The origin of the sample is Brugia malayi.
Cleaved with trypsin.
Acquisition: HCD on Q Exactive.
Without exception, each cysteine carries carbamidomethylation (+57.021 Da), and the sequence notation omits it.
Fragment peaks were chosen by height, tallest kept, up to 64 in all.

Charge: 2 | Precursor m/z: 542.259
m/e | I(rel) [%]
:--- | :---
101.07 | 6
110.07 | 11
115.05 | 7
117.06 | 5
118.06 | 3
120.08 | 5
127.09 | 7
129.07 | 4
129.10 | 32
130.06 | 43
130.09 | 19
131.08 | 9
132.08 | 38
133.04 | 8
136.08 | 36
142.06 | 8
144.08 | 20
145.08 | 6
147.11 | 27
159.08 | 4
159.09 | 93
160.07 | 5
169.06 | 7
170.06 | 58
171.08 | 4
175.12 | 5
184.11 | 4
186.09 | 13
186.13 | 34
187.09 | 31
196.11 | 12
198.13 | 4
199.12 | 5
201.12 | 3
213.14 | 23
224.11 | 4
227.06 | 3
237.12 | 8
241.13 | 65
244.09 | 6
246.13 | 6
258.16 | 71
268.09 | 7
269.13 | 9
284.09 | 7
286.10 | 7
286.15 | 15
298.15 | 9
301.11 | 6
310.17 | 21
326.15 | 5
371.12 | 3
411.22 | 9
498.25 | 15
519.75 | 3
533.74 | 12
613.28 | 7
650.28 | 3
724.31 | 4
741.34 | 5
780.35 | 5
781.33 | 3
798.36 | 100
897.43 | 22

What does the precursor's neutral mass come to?
1082.503 Da, where the mass equals 2 times (m/z − 1.00728).

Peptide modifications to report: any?
Modifications to report: none.

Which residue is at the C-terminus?
Lysine, K.

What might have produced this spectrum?
WVGQDSTYK
P(correct): 99%

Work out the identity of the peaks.
m/z 101.07: Imm-Q
m/z 129.10: y_1-H2O
m/z 130.09: y_1-NH3
m/z 136.08: Imm-Y
m/z 147.11: y_1
m/z 159.09: Imm-W
m/z 186.09: int GQ
m/z 244.09: int QD
m/z 258.16: a_2
m/z 286.15: b_2
m/z 301.11: int GQD
m/z 310.17: y_2
m/z 411.22: y_3
m/z 498.25: y_4
m/z 533.74: prec-NH3++
m/z 613.28: y_5
m/z 724.31: y_6-NH3
m/z 741.34: y_6
m/z 780.35: y_7-H2O
m/z 781.33: y_7-NH3
m/z 798.36: y_7
m/z 897.43: y_8

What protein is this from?
Ribosomal protein L15 (bma-rpl-15, A0A0J9Y8G1), residues 120 to 128.

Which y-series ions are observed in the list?
y1, y2, y3, y4, y5, y6, y7 and y8.

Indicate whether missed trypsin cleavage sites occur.
No missed sites.

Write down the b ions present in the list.
b2.